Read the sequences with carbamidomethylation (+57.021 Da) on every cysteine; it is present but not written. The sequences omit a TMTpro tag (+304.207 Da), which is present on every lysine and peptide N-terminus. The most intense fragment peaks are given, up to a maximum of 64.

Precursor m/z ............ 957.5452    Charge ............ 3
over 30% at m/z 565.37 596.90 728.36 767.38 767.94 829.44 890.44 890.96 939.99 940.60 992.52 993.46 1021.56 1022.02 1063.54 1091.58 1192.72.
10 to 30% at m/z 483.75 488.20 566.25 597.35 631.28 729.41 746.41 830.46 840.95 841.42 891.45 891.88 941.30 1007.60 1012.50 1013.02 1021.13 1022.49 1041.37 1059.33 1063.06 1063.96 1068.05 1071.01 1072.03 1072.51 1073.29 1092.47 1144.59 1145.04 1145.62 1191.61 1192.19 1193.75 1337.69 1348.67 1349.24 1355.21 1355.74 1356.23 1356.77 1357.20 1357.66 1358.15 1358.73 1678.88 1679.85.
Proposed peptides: {"NKDLLPEDFVVYTYNK": "firm"}
Error: +3.1 ppm; Intensity explained: 56%; Bond coverage: 9 of 15; Observed mass: 2869.614 Da
Marked peaks:
483.75: b3²⁺
565.37: y2
566.25: y2+i
596.90: b5²⁺
728.36: y3
729.41: y3+i
767.38: b8²⁺
829.44: y4
830.46: y4+i
841.42: b9²⁺
890.44: b10²⁺
939.99: b11²⁺
992.52: y5
993.46: y5+i
1012.50: b12-H2O²⁺
1021.56: b12²⁺
1063.06: b13-H2O²⁺
1072.03: b13²⁺
1091.58: y6
1092.47: y6+i
1144.59: b14-H2O²⁺
1192.72: b5
1193.75: b5+i
1337.69: y8
1678.88: y11
1679.85: y11+i

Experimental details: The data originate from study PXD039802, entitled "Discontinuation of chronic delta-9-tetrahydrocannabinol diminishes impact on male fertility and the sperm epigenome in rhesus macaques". Sample: Macaca mulatta. The sample: run type: fraction series; material: seminal fluid; mixed conditions: pre-THC, moderate THC, heavy THC and post-discontinuation samples plus pooled reference. For digestion, trypsin was used. MS/MS acquired on Orbitrap Fusion. Fragments were measured at unit resolution, so match them within 0.5 m/z.